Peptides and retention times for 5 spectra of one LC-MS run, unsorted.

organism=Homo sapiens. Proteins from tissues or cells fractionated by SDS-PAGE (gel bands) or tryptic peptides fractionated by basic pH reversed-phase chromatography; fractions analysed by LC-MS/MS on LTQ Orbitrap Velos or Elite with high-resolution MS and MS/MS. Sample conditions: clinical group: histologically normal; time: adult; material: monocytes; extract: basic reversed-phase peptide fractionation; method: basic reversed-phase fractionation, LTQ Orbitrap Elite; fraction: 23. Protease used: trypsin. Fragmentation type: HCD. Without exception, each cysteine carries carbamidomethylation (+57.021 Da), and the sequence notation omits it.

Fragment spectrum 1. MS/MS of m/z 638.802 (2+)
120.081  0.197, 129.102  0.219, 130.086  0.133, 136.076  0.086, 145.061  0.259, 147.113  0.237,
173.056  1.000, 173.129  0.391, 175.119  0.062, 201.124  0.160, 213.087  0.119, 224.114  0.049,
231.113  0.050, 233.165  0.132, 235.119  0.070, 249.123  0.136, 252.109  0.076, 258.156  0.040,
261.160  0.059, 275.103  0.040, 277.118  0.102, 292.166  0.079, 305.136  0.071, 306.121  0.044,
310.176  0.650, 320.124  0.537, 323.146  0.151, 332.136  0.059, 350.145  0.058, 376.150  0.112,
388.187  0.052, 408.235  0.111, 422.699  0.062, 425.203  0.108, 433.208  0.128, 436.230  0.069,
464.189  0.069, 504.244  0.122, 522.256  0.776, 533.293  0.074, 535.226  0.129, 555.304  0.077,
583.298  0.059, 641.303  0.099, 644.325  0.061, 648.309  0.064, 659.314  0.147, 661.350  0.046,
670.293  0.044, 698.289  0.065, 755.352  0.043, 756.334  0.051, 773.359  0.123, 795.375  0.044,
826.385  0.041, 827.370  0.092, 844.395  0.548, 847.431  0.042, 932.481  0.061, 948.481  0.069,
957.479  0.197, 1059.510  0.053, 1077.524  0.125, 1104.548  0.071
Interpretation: [+43.0058]-EFIANHPDYK, 99%
Peak identities:
* 173.056 = b1
* 522.256 = y4
* 310.176 = y2
* 844.395 = y7
* 320.124 = b2
* 145.061 = a1
* 147.113 = y1
* 129.102 = y1-H2O
* 120.081 = immonium F
* 957.479 = y8
* 323.146 = int. ANH
* 659.314 = y5
* 130.086 = y1-NH3
* 233.165 = int. FI-CO
* 433.208 = b3
* 773.359 = y6
* 504.244 = b4
* 213.087 = int. PD
* 376.150 = int. PDY
* 425.203 = y3
* 641.303 = y5-H2O
* 827.370 = y7-NH3
* 136.076 = immonium Y
* 292.166 = y2-H2O
* 252.109 = int. NH
* 1104.548 = y9
* 235.119 = int. HP
* 464.189 = int. NHPD
* 436.230 = int. IANH
* 422.699 = y7++
* 261.160 = int. FI
* 350.145 = int. HPD
* 756.334 = y6-NH3
* 224.114 = int. NH-CO
* 755.352 = b6
* 826.385 = y7-H2O
Eluted at 32.9 min

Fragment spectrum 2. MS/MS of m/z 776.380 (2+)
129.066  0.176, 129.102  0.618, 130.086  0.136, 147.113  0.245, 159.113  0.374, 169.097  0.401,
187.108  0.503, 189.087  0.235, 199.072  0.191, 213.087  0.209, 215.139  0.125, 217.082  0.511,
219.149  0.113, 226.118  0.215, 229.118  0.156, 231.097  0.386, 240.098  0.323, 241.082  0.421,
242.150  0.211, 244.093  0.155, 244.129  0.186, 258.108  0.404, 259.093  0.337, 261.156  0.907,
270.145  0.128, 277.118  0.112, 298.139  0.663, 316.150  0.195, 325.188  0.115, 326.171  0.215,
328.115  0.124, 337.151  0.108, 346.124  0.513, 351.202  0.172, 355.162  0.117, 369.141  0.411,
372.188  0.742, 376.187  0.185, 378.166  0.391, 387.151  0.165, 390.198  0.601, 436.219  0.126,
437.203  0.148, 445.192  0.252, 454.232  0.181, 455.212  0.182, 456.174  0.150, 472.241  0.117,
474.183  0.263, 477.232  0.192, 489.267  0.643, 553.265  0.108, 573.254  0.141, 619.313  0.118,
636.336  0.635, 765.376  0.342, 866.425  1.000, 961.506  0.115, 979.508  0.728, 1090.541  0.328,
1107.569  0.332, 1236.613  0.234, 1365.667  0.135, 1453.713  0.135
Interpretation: VSEEQLTEFVENK, 99%
Peak identities:
* 866.425 = y7
* 261.156 = y2
* 372.188 = y3-H2O
* 979.508 = y8
* 298.139 = b3-H2O
* 489.267 = y4
* 636.336 = y5
* 129.102 = y1-H2O
* 390.198 = y3
* 346.124 = int. SEE
* 217.082 = int. SE
* 187.108 = b2
* 241.082 = int. EE-H2O
* 369.141 = int. EEQ-H2O
* 258.108 = int. EQ
* 169.097 = b2-H2O
* 378.166 = int. TEF
* 231.097 = int. TE
* 159.113 = a2
* 765.376 = y6
* 259.093 = int. EE
* 1107.569 = y9
* 1090.541 = y9-NH3
* 240.098 = int. EQ-H2O
* 474.183 = int. SEEQ
* 445.192 = b4
* 147.113 = y1
* 189.087 = int. SE-CO
* 1236.613 = y10
* 242.150 = int. QL
* 213.087 = int. TE-H2O
* 316.150 = b3
* 477.232 = int. TEFV
* 199.072 = int. SE-H2O
* 244.129 = y2-NH3
* 376.187 = int. EFV
* 387.151 = int. EEQ
* 229.118 = int. VE
* 244.093 = int. EN
* 573.254 = b5
* 130.086 = y1-NH3
* 215.139 = int. LT
* 328.115 = int. SEE-H2O
* 619.313 = y5-NH3
* 472.241 = y4-NH3
* 961.506 = y8-H2O
* 277.118 = int. EF
Eluted at 52.0 min

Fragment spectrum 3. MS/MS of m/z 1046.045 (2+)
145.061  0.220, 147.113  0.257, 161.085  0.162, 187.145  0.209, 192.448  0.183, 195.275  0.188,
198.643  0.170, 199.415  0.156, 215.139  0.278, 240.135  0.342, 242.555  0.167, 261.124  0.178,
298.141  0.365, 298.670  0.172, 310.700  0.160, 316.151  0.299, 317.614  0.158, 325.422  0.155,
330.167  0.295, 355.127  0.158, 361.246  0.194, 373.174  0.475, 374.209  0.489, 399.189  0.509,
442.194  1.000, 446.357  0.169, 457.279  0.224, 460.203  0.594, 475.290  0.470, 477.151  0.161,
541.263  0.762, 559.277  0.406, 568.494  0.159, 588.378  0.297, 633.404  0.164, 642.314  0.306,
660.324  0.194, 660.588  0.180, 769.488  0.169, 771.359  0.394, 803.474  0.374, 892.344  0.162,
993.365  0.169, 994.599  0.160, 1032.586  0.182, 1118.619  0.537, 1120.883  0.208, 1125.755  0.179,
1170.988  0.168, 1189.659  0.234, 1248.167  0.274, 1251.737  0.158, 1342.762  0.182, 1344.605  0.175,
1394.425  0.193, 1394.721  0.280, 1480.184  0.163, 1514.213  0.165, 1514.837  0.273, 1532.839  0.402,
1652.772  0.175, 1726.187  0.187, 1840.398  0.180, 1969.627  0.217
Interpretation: [+43.0058]-TLDSVTELASEVSQLNTIK, 99%
Peak identities:
* 442.194 = b4-H2O
* 541.263 = b5-H2O
* 460.203 = b4
* 1118.619 = y10
* 373.174 = b3
* 475.290 = y4
* 559.277 = b5
* 1532.839 = y14
* 771.359 = b7-H2O
* 803.474 = y7
* 298.141 = int. LDS-H2O
* 240.135 = b2-H2O
* 642.314 = b6-H2O
* 316.151 = int. LDS
* 588.378 = y5
* 330.167 = int. VTE
* 215.139 = int. TI
* 1514.837 = y14-H2O
* 147.113 = y1
* 1189.659 = y11
* 457.279 = y4-H2O
* 145.061 = b1
* 187.145 = int. TI-CO
* 361.246 = y3
* 660.324 = b6
Eluted at 81.3 min

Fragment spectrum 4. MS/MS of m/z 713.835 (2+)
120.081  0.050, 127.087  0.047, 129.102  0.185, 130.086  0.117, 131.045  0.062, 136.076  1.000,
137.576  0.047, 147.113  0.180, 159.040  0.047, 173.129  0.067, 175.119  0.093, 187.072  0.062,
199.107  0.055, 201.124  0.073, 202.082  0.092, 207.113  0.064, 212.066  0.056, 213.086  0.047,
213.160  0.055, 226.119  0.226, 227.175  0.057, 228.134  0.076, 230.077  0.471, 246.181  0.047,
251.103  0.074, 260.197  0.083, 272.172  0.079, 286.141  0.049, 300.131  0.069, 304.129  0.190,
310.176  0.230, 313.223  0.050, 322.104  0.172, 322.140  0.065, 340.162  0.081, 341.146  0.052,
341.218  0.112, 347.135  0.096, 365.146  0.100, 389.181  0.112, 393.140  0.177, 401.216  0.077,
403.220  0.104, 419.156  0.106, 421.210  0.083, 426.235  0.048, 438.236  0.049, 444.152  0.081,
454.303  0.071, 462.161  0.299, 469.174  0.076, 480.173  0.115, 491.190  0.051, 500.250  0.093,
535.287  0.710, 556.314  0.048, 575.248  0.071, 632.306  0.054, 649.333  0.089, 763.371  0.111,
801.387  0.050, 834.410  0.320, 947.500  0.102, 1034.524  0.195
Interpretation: [+43.0058]-DAYSLANNPQYK, 99%
Peak identities:
* 136.076 = immonium Y
* 535.287 = y4
* 230.077 = b2
* 834.410 = y7
* 462.161 = b4-H2O
* 310.176 = y2
* 226.119 = int. PQ
* 1034.524 = y9
* 304.129 = int. AYS-H2O
* 129.102 = y1-H2O
* 147.113 = y1
* 393.140 = b3
* 130.086 = y1-NH3
* 480.173 = b4
* 389.181 = int. PQY
* 763.371 = y6
* 947.500 = y8
* 365.146 = a3
* 202.082 = a2
* 649.333 = y5
* 421.210 = y3-NH3
* 340.162 = int. NPQ
* 251.103 = int. YS
* 201.124 = int. SL
* 575.248 = b5-H2O
* 300.131 = int. ANN
* 173.129 = int. SL-CO
* 322.140 = int. AYS
* 131.045 = a1
* 212.066 = b2-H2O
* 632.306 = y5-NH3
* 438.236 = y3
* 159.040 = b1
Eluted at 35.6 min

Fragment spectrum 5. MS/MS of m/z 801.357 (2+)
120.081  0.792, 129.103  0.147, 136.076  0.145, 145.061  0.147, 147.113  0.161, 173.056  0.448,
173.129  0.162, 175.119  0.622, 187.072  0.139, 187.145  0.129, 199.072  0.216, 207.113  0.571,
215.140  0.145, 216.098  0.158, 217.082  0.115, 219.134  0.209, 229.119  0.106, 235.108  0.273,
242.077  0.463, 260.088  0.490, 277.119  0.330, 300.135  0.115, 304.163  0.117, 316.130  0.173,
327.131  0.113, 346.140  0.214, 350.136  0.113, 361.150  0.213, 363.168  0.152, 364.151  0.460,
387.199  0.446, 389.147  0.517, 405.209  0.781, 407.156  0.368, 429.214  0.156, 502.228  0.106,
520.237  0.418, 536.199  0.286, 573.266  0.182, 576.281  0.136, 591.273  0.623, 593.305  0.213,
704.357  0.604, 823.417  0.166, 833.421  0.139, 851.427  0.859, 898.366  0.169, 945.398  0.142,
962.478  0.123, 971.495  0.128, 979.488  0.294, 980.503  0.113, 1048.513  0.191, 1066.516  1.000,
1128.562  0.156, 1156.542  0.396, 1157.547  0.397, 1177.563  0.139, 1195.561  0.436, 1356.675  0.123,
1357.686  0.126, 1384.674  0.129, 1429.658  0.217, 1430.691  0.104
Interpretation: [+43.0058]-ESFESQFLADTER, 99%
Peak identities:
* 1066.516 = y9
* 851.427 = y7
* 120.081 = immonium F
* 405.209 = y3
* 591.273 = y5
* 175.119 = y1
* 704.357 = y6
* 207.113 = int. SF-CO
* 389.147 = b3-H2O
* 260.088 = b2
* 242.077 = b2-H2O
* 364.151 = int. SFE
* 173.056 = b1
* 387.199 = y3-H2O
* 1195.561 = y10
* 520.237 = y4
* 407.156 = b3
* 277.119 = int. FE
* 979.488 = y8
* 536.199 = b4
* 235.108 = int. SF
* 1429.658 = y12
* 199.072 = int. ES-H2O
* 346.140 = int. SFE-H2O
* 1048.513 = y9-H2O
* 573.266 = y5-H2O
* 898.366 = b7
* 216.098 = int. SQ
* 363.168 = int. SQF
* 145.061 = a1
* 187.072 = int. AD
* 833.421 = y7-H2O
* 304.163 = y2
* 217.082 = int. ES
* 502.228 = y4-H2O
Eluted at 63.9 min